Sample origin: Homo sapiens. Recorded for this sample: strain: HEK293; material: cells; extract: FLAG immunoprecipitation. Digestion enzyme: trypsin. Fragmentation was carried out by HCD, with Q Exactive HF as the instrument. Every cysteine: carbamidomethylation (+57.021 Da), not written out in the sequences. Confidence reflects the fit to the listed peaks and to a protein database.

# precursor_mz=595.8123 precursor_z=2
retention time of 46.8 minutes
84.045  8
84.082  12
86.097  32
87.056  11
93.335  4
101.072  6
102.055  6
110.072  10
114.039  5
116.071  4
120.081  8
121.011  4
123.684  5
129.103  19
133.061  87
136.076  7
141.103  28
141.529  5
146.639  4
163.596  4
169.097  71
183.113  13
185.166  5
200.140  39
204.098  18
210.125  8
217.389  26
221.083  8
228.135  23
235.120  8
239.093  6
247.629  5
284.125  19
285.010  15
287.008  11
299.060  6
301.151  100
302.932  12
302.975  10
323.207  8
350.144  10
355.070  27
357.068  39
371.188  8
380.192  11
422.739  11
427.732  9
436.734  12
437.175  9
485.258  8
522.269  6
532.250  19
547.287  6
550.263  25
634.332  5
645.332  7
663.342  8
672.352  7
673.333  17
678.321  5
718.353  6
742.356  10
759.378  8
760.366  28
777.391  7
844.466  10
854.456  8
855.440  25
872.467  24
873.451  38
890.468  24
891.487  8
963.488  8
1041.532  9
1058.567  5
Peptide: QVLPHDSLPAN
Conf.: confident
Not ruled out: none
Elemental formula: C52H83N15O17; Calculated monoisotopic mass: 1189.6091 Da; Precursor error: +0.8 ppm; Share of listed intensity explained: 63%; Backbone bonds with an ion: 5 of 10; Protein: Histone acetyltransferase KAT6A (KAT6A, Q92794); Protein positions: 849-859; Organism: Homo sapiens; Order not fixed by the main ion series: Q1-V2, L3-S7
Annotated peaks:
84.045  imm. Q-NH3
86.097  imm. L/I
87.056  imm. N
101.072  a1+
110.072  imm. H
133.061  y1+
141.103  int PA-CO
169.097  int PA
200.140  a2+
204.098  y2+
210.125  b2-H2O+
228.135  b2+
235.120  int PH
284.125  y3-NH3+
301.151  y3+
323.207  b3-H2O+
350.144  int PHD
380.192  b7-H2O++
436.734  b8-H2O++
437.175  int PHDS
485.258  b9-H2O++
550.263  int PHDSL
672.352  b6-H2O+
673.333  b6-NH3+
759.378  b7-H2O+
760.366  b7-NH3+
777.391  b7+
872.467  b8-H2O+
873.451  b8-NH3+
890.468  b8+
963.488  y9+
1041.532  b10-NH3+
1058.567  b10+